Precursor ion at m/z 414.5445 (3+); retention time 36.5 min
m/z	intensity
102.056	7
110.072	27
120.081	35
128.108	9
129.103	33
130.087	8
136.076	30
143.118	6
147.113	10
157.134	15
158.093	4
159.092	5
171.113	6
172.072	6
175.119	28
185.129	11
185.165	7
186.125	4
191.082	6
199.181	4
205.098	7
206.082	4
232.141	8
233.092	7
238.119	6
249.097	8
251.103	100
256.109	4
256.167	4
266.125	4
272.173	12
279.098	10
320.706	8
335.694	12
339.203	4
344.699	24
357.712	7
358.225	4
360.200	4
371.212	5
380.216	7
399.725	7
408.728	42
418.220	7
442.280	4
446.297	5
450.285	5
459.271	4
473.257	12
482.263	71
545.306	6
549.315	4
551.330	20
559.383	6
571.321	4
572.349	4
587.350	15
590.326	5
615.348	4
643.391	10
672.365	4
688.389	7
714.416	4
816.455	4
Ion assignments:
ion	m/z
y1 +R	175.12
y3 +FK	450.29
y4 +T	551.33
y5 +H	688.39
y5++	344.70
y6++ +A	380.22
y7 +G	816.46
y7++	408.73
y8++ +F	482.26
b2 +DY	279.10
y1-NH3	158.09
y5-H2O++	335.69
y6-H2O++	371.21
y7-H2O++	399.73
y8-H2O++	473.26
a2	251.10
int FG	205.10
int GAH	266.13
Imm-H	110.07
Imm-F	120.08
Imm-Y	136.08
Matches:
1. DYFGAHTFKR	90%
Modified residues: none; Elemental formula: C58H80N16O15; Calculated monoisotopic mass: 1240.5989 Da; Order not shown by the fragments: D1-Y2, F8-K9

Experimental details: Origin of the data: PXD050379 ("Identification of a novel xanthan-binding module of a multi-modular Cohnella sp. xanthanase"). Material from Cohnella sp. was analysed. A xanthan-degrading Cohnella sp. isolate from spoiled food thickener was grown on LB, glucose mineral medium or xanthan mineral medium. Culture supernatant secretomes (three biological replicates per medium) were compared by label-free proteomics to find xanthan-induced enzymes, leading to the xanthanase CspXan9 and its novel CBM66 xanthan-binding module. Protein cleavage by trypsin. MS2 spectra: HCD, acquired on Q Exactive HF.